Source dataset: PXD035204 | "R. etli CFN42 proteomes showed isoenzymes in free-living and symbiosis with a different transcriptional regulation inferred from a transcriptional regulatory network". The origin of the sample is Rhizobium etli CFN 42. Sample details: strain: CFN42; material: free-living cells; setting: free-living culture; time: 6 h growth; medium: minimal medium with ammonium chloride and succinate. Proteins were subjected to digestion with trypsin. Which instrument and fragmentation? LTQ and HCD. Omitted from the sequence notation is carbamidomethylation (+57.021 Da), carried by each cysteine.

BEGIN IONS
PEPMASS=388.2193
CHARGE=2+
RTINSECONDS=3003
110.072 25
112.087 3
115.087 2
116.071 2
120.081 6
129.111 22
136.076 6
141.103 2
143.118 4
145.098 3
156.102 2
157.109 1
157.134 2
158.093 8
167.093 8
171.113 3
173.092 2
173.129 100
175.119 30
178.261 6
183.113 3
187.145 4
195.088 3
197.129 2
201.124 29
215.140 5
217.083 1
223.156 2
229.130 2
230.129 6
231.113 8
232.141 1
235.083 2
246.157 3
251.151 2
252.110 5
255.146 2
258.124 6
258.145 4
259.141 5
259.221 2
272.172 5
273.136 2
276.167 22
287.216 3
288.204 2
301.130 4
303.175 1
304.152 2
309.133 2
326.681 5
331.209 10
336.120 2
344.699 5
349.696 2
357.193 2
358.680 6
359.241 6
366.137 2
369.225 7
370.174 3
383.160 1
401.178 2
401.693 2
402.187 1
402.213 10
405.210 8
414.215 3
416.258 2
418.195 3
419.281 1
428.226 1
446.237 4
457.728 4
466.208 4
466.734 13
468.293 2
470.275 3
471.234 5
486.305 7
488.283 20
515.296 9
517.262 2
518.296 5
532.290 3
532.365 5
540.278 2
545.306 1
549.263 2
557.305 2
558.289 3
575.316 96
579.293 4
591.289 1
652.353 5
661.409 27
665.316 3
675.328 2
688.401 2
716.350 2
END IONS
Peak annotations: {"y1 +R": 175.119, "y2 +T": 276.167, "y3 +E": 405.210, "y4 +L": 518.296, "y5 +G": 575.316, "y6 +L": 688.401, "b2 +SL": 201.124, "b3 +G": 258.145, "y1-H2O": 157.109, "y1-NH3": 158.093, "y2-NH3": 259.141, "y5-H2O": 557.305, "y5-NH3": 558.289, "b2-H2O": 183.113, "a2": 173.129, "internal-LG-CO": 143.118, "internal-LG": 171.113, "imm R-NH3": 112.087}
Candidates, best first:
1. SLGLETR - secure, 99%
Formula: C32H58N10O12
Monoisotopic mass: 774.4236 Da
Explained intensity: 47%
Bonds covered: 6 of 6
Observed mass: 774.424 Da